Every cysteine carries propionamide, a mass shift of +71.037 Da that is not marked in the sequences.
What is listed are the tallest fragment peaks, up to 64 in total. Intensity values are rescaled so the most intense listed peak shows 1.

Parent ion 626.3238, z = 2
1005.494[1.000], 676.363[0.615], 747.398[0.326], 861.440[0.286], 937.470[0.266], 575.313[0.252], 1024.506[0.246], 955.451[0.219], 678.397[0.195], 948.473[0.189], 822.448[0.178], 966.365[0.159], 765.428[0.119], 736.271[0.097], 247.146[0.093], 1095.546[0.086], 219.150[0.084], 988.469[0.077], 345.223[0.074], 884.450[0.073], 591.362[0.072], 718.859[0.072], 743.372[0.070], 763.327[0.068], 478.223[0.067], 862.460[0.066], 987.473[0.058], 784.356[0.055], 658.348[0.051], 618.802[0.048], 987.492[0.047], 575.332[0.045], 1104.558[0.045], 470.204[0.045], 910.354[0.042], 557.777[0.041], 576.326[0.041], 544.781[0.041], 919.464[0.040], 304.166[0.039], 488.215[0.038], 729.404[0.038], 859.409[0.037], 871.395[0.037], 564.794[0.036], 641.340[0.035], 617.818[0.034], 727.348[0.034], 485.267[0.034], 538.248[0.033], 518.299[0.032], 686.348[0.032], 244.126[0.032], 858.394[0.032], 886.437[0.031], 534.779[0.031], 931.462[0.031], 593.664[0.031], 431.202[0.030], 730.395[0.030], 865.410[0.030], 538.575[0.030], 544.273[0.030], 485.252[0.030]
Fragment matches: y4 at 518.299 | y5 at 575.313 | y6 at 676.363 | y7 at 747.398 | y8 at 861.440 | y9 at 948.473 | y10 at 1005.494 | y11 at 1104.558 | b2 at 247.146 | b3 at 304.166 | y6-H2O at 658.348 | y10-H2O at 987.492 | y10-NH3 at 988.469 | y11-NH3++ at 544.273 | b5-NH3 at 488.215 | a2 at 219.150
Potential peptides:
  FVGSNATGTELR (99%)
Formula: C53H86N16O19
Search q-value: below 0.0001
Protein match: Synaptotagmin-2 (SYT2, Q8N9I0)
Organism: Homo sapiens
Cleavage: one end was not made by the enzyme
Order not shown by the fragments: T9-R12

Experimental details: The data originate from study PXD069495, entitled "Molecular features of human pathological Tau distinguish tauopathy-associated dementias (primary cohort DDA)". The specimen is from Homo sapiens. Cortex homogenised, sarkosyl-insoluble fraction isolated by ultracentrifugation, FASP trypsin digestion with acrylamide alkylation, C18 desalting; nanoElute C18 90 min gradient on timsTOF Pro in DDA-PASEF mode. The sample: material: cerebral cortex; clinical group: Alzheimer disease; extract: sarkosyl-insoluble fraction. Proteins were digested with trypsin. The instrument used was timsTOF Pro.